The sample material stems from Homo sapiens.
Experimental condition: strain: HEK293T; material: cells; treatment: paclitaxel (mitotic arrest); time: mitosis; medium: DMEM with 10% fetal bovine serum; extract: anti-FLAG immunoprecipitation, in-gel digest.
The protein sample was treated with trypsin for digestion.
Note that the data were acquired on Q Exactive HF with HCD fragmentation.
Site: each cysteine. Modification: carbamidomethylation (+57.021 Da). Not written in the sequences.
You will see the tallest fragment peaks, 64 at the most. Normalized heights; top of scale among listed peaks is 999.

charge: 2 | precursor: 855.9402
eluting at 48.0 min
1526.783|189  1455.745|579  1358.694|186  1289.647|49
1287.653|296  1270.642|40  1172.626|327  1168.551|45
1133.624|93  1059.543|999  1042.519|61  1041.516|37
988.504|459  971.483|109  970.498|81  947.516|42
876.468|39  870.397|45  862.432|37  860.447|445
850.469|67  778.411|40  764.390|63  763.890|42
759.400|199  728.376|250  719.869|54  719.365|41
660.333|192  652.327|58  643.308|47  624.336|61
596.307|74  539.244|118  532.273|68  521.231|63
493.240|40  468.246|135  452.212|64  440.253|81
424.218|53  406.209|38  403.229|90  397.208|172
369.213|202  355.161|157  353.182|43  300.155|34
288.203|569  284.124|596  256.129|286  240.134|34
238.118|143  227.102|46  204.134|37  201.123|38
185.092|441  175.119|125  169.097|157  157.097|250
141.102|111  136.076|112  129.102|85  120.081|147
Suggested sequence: SPAPADIAQTVQEDLR (confidence 0.99)
Mods: none
Chemical formula: C72H119N21O27
Calculated monoisotopic mass: 1709.8584 Da
Explained intensity: 87%
Measured neutral mass: 1709.866 Da
Identified fragments:
- 141.102: int(PA-CO)
- 157.097: a2
- 169.097: int(PA)
- 175.119: y1
- 185.092: b2
- 201.123: int(TV)
- 238.118: b3-H2O
- 240.134: int(APA)
- 256.129: b3
- 284.124: int(PAD)
- 288.203: y2
- 300.155: int(ADI)
- 353.182: b4
- 355.161: int(APAD)
- 397.208: int(PADI)
- 403.229: y3
- 406.209: b5-H2O
- 424.218: b5
- 452.212: int(PAPAD)
- 468.246: int(PADIA)
- 521.231: b6-H2O
- 532.273: y4
- 539.244: b6
- 596.307: int(PADIAQ)
- 624.336: a7
- 643.308: y5-NH3
- 652.327: b7
- 660.333: y5
- 719.365: y13-H2O^2
- 719.869: y13-NH3^2
- 728.376: y13^2
- 759.400: y6
- 763.890: y14^2
- 764.390: y14^2 iso1
- 860.447: y7
- 970.498: y8-H2O
- 971.483: y8-NH3
- 988.504: y8
- 1042.519: y9-NH3
- 1059.543: y9
- 1172.626: y10
- 1287.653: y11
- 1358.694: y12
- 1455.745: y13
- 1526.783: y14